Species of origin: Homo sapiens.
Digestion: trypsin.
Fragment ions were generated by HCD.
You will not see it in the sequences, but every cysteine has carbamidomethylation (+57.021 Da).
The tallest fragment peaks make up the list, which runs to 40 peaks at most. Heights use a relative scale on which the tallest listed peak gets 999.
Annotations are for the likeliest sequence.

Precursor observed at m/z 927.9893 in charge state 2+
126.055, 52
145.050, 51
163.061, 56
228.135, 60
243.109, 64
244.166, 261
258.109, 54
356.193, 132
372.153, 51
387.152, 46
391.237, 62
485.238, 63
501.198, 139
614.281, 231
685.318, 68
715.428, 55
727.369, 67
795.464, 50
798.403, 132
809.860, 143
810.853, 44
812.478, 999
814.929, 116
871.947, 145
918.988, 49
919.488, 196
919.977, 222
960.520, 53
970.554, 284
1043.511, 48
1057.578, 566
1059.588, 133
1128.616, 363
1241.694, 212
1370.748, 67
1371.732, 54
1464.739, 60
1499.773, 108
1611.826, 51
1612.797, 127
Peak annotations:
* 244.166 = y2
* 391.237 = y3
* 715.428 = y6
* 812.478 = y7
* 970.554 = y9
* 1057.578 = y10
* 1128.616 = y11
* 1241.694 = y12
* 1370.748 = y13
* 1499.773 = y14
* 228.135 = b2
* 356.193 = b3
* 485.238 = b4
* 614.281 = b5
* 727.369 = b6
* 798.403 = b7
* 1043.511 = b10
* 1464.739 = b14
* 1611.826 = b15
* 795.464 = y7-NH3
* 918.988 = precursor-H2O++
* 919.488 = precursor-NH3++
* 243.109 = int. NQ
* 258.109 = int. QE
* 372.153 = int. NQE
* 387.152 = int. QEE
* 501.198 = int. NQEE
Match: INQEELASGTPPARFPK, 0.99
Modified residues: none; Molecular formula: C82H131N23O26